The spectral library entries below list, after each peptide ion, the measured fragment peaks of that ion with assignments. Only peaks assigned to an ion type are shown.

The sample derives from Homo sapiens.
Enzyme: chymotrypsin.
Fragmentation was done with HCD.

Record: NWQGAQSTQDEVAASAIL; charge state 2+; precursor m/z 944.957
159.092(11%) imm(W)
212.104(33%) internal AAS-H2O
230.114(12%) internal AAS
242.151(10%) internal VAA
245.187(32%) y2+
272.161(15%) internal SAI
273.135(16%) a2+
301.130(25%) b2+
429.189(36%) b3+
486.213(12%) b4+
540.222(13%) b5-NH3+
557.248(35%) b5+
668.281(16%) b6-NH3+
685.307(58%) b6+
772.339(18%) b7+
873.388(14%) b8+
1001.446(24%) b9+
1116.475(14%) b10+
1228.491(15%) b11-NH3+
1245.516(100%) b11+
1326.578(10%) b12-H2O+
1327.563(13%) b12-NH3+
1344.586(36%) b12+
1415.620(9%) b13+
Match confidence: almost certain